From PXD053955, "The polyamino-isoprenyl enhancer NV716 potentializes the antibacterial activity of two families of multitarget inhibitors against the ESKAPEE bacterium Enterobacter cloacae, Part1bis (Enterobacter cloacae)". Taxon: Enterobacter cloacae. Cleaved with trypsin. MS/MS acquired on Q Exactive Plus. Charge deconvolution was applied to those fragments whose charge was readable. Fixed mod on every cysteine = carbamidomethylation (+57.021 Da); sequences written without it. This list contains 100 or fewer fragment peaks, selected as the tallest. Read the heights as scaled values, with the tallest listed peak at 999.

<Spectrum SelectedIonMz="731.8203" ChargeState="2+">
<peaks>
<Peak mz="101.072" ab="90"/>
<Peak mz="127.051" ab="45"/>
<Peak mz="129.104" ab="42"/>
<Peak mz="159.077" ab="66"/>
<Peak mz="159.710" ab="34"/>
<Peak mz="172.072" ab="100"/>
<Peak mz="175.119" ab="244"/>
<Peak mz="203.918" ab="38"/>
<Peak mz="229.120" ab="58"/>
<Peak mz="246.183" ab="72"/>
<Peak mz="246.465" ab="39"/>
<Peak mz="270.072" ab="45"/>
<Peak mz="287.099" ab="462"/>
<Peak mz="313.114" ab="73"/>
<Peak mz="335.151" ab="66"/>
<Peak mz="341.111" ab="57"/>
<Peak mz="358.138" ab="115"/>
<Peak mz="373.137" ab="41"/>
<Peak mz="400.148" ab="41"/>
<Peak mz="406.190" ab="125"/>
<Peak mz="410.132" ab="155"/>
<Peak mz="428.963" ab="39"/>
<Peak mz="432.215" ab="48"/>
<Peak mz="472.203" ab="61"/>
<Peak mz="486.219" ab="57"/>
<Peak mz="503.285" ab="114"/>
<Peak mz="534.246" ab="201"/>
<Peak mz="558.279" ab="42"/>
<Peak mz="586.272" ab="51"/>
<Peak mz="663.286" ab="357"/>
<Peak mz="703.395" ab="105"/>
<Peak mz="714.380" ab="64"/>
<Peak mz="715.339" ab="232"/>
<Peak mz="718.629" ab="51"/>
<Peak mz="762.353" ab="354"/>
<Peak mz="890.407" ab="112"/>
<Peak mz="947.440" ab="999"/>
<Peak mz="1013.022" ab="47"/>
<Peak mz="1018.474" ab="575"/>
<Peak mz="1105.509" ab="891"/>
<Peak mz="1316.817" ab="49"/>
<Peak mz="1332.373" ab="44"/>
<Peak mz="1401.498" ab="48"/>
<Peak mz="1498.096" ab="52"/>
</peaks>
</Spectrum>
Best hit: GNDASAGQVEQACR (confidence 0.99)
Formula: C55H91N21O24S; Calculated mass: 1461.6267 Da; Mass error: -0.4 ppm; Bond coverage: 11 of 13; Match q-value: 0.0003; Protein match: N-succinylglutamate 5-semialdehyde dehydrogenase (astD, A0A7H8UHS3); Location: 31-44; Measured neutral mass: 1461.626 Da
Peaks accounted for:
101.072  immonium Q
159.077  int. AS
172.072  b2
175.119  y1
229.120  int. VE
270.072  b3-NH3
287.099  b3
335.151  y2
341.111  b4-NH3
358.138  b4
406.190  y3
534.246  y4
663.286  y5
762.353  y6
947.440  y8
1018.474  y9
1105.509  y10